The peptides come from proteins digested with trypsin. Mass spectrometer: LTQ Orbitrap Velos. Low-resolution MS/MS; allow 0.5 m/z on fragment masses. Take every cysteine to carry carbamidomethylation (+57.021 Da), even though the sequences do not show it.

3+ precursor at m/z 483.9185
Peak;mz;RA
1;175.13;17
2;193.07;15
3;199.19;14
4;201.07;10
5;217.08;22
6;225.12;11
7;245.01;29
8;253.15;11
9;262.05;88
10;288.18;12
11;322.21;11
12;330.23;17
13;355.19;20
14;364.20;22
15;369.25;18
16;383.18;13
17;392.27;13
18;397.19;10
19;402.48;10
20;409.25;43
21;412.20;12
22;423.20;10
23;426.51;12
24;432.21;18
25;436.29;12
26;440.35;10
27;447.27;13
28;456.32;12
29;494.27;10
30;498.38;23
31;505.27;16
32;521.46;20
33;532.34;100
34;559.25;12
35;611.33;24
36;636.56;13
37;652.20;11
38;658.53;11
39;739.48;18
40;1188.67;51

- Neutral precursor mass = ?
  It is 1448.734 Da, since (m/z − 1.00728) × 3 gives that value.

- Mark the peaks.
  y1 +R (175.13), y2 +F (322.21), y4 +PL (532.34), y9^2 (521.46), y10 +F (1188.67), y10^3 (397.19), b2 +FN (262.05), b3 +F (409.25), y7-H2O^2 (412.20), b2-NH3 (245.01), b4-NH3 (505.27), a4 (494.27)

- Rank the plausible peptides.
  FNFLSGDHPLFR
Conf.: 99%

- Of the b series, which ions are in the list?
  b2 and b3.

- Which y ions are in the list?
  y1, y2, y4, y9 and y10.

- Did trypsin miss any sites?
  The peptide contains none.